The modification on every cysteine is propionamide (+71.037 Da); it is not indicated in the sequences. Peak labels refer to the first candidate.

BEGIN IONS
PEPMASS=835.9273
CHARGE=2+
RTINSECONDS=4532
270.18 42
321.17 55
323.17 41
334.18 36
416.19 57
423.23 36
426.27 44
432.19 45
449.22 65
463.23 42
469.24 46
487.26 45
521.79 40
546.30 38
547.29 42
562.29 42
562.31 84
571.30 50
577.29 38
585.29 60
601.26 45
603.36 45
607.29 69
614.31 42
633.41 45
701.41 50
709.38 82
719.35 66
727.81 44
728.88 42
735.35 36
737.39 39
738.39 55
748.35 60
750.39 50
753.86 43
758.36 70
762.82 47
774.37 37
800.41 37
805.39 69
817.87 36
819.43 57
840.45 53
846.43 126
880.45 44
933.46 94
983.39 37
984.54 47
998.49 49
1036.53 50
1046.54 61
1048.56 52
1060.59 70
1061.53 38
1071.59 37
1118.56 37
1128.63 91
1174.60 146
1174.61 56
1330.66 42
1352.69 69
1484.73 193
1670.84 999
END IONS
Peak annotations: 1670.84 p | 1484.73 y11 | 1174.60 y9 | 846.43 y6 | 933.46 y7 | 562.31 y4 | 709.38 y5 | 607.29 b5-H2O | 449.22 y3 | 1046.54 y8 | 416.19 int LQC | 738.39 b6 | 432.19 y3-NH3 | 753.86 b12-H2O++ | 334.18 b3
Top candidate: VSFYQLSHFLQCK (very strong, 99%)
Modifications: only the fixed ones | Formula: C78H115N19O20S | Calculated mass: 1669.8286 Da | Error: +6.8 ppm | Backbone bonds with an ion: 9 of 12 | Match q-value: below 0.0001 | Protein: Sarcoplasmic/endoplasmic reticulum calcium ATPase 2 (ATP2A2, P16615) | Protein positions: 864-876 | Precursor neutral mass: 1669.840 Da | Residues whose order the peaks leave open: V1-S2, Q11-K13

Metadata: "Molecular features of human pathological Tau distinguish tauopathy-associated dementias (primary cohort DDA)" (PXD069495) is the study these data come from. The biological source of the sample is Homo sapiens. Experimental condition: material: cerebral cortex; clinical group: chronic traumatic encephalopathy; extract: sarkosyl-insoluble fraction. Digestion was done with trypsin. Source instrument: timsTOF Pro.